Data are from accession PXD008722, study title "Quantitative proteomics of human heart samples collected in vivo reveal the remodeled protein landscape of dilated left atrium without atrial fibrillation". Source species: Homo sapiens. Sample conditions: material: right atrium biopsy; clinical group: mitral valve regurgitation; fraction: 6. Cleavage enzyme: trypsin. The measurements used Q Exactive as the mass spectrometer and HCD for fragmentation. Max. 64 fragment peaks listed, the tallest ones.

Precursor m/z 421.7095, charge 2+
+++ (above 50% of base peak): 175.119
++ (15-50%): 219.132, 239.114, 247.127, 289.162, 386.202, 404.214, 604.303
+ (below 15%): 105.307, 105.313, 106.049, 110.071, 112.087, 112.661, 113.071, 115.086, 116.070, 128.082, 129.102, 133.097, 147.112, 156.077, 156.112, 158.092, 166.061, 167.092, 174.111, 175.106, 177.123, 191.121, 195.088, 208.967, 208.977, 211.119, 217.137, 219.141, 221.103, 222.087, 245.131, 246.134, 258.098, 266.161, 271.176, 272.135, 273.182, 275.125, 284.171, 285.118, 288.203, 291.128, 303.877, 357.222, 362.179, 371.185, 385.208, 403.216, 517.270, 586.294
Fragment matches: 110.07 = imm. H; 112.09 = imm. R-NH3; 158.09 = y1-NH3; 175.12 = y1; 211.12 = a2; 221.10 = b2-H2O; 239.11 = b2; 272.14 = y2-NH3; 289.16 = y2; 362.18 = y6-H2O++; 371.19 = y6++; 517.27 = y4; 586.29 = y5-H2O; 604.30 = y5
Possible sequences:
1. THSLDNR | 0.95
Mods: none
Molecular formula: C33H55N13O13
Calculated monoisotopic mass: 841.4042 Da
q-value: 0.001
Residues the ladder does not order: L4-D5